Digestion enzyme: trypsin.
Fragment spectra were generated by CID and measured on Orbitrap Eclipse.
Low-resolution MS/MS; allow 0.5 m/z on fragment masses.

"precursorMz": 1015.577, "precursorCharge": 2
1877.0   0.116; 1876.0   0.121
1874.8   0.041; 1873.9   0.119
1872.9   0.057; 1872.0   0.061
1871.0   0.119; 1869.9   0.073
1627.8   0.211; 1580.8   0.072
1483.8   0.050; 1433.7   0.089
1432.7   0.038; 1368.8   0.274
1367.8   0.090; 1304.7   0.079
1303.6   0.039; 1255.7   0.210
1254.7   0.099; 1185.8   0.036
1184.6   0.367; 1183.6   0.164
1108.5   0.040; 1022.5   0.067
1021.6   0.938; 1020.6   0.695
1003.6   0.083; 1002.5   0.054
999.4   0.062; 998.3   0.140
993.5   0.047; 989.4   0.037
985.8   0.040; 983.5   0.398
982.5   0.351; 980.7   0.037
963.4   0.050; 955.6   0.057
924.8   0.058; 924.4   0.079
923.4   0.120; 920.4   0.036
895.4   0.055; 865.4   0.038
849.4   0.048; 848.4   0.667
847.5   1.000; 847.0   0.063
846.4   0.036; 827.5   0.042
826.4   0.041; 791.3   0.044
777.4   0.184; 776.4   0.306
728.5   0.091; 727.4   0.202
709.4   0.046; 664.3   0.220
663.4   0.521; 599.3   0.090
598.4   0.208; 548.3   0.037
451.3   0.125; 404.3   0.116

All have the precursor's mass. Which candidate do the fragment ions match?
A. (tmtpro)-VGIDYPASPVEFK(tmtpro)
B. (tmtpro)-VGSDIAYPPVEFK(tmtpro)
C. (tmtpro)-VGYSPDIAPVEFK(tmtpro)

Answer: B
In terms of matched b and y ions, the counts are 10 for A, 16 for B and 8 for C.

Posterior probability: 99%
Interpreted peaks: b6 (847.5); y6 (1020.6); b6 isotope (848.4); b4 (663.4); a7 (982.5); b5 (776.4); b4 isotope (664.3); y2 (598.4); y3 (727.4); b5 isotope (777.4); y7 (1183.6); y1 (451.3); y5 (923.4); b1 (404.3); y8 (1254.7); y3 isotope (728.5); y2 isotope (599.3); y9 (1367.8); y6-NH3 (1003.6); y5 isotope (924.4); y6-H2O (1002.5); b7-NH3 (993.5); y3-H2O (709.4); y4 (826.4); b10 (1303.6); b11 (1432.7); b3 (548.3)